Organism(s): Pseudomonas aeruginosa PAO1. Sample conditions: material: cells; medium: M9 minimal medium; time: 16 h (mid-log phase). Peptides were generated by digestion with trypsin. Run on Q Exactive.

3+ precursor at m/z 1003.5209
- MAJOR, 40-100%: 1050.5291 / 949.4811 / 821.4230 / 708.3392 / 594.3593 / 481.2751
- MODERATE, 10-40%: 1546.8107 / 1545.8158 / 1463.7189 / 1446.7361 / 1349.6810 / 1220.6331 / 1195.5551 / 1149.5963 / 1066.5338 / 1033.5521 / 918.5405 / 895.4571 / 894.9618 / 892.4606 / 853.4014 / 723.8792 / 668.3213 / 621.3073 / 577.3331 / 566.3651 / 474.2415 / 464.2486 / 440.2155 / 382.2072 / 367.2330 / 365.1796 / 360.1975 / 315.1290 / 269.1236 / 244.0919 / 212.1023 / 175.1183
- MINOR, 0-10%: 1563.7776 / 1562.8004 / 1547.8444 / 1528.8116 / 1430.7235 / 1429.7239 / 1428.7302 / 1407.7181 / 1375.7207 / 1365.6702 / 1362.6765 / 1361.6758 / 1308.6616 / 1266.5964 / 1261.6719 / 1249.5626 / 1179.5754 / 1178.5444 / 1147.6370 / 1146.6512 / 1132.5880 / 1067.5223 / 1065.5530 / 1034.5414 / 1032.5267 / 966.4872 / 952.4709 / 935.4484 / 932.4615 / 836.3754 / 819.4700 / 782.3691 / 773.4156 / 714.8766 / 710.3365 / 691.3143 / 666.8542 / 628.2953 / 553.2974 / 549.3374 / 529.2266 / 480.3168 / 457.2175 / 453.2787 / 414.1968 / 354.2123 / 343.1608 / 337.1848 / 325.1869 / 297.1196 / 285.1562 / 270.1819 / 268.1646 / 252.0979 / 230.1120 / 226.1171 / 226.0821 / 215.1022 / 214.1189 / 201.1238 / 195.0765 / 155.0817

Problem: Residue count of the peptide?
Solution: It has 29 residues.

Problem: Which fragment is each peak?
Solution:
ion	m/z
y1 +R	175.1183
y3 +GQ	360.1975
y4 +N	474.2415
y5 +F	621.3073
y6 +S	708.3392
y7 +L	821.4230
y8 +A	892.4606
y9 +G	949.4811
y10 +T	1050.5291
y11 +V	1149.5963
y12 +A	1220.6331
y13 +E	1349.6810
y14 +N	1463.7189
y15 +V	1562.8004
b2 +NP	212.1023
b3 +G	269.1236
b4 +I	382.2072
b5 +V	481.2751
b6 +L	594.3593
b8 +PQ	819.4700
b9 +V	918.5405
b11 +DL	1146.6512
b12 +D	1261.6719
b13 +N	1375.7207
b15 +AV	1545.8158
y4-NH3	457.2175
y6-NH3	691.3143
y9-NH3	932.4615
y10-H2O	1032.5267
b2-NH3	195.0765
b3-NH3	252.0979
b4-NH3	365.1796
b5-NH3	464.2486
b6-NH3	577.3331
b14-NH3	1429.7239
a4	354.2123
a5	453.2787
a6	566.3651
int. PG	155.0817
int. VT	201.1238
int. VN	214.1189
int. VD	215.1022
int. NE-H2O	226.0821
int. PQ	226.1171
int. TGA	230.1120
int. NE	244.0919
int. PGI	268.1646
int. GIV	270.1819
int. NAV	285.1562
int. NEA-H2O	297.1196
int. NEA	315.1290
int. PQV	325.1869
int. QVD	343.1608
int. PGIV	367.2330
int. LDNA	414.1968
int. PQVD	440.2155
int. PGIVL	480.3168
int. PQVDL	553.2974
int. PQVDLD	668.3213
b14-NH3 iso1	1430.7235
b15 iso1	1546.8107

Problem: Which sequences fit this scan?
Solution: NPGIVLPQVDLDNAVNEAVTGALSFNGQR [near certain, 99%]